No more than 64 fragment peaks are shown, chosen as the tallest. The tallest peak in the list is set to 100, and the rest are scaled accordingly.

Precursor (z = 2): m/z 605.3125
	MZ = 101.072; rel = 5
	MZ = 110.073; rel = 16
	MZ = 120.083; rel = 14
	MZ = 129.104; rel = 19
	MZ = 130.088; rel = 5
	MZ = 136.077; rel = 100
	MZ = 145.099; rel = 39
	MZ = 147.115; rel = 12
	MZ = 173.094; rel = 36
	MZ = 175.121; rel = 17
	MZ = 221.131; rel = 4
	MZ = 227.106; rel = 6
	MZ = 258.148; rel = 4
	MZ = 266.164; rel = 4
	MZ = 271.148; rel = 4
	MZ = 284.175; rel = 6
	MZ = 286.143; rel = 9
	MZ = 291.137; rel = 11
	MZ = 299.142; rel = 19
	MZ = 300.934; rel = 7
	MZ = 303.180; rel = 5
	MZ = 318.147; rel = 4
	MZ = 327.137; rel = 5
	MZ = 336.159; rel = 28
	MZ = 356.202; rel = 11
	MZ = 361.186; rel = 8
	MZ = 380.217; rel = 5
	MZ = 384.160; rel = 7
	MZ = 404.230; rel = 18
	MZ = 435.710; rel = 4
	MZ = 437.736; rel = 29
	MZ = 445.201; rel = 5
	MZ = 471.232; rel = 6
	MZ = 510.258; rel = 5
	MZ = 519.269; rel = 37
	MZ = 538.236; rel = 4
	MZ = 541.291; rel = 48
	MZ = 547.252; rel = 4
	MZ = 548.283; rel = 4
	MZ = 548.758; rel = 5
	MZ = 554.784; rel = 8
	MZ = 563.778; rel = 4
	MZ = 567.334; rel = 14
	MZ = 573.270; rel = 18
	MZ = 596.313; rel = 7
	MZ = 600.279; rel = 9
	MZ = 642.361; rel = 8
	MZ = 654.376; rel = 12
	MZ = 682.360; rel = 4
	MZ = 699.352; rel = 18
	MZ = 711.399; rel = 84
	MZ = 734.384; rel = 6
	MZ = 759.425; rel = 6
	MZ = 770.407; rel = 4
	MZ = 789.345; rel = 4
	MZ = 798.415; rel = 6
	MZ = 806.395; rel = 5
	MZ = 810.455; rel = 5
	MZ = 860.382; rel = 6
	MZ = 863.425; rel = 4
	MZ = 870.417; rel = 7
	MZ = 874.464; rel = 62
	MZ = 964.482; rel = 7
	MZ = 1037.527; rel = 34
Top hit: TAYYGIHTQR (near certain, 99%)
Modifications: none
Monoisotopic mass: 1208.5938 Da
Precursor error: +13.7 ppm
Cleavages seen: 9 of 9
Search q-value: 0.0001
Order not shown by the fragments: none
Marked peaks: y1 +R 175.121, y2 +Q 303.180, y3 +T 404.230, y4 +H 541.291, y5 +I 654.376, y6 +G 711.399, y6^2+ 356.202, y7 +Y 874.464, y7^2+ 437.736, y8 +Y 1037.527, y8^2+ 519.269, y9^2+ +A 554.784, b2 +TA 173.094, b3 +Y 336.159, b7 806.395, y8-H2O^2+ 510.258, b3-H2O 318.147, b5-H2O 538.236, a2 145.099, YY-CO internal 299.142, YY internal 327.137, YYG internal 384.160, imm(Q) 101.072, imm(H) 110.073, imm(Y) 136.077

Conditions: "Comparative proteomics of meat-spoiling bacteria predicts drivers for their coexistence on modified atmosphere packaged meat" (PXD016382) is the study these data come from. Experimental condition: material: bacterial cells; medium: meat simulation medium; time: exponential growth phase. The digestion used trypsin. These are HCD spectra acquired on Q Exactive HF-X.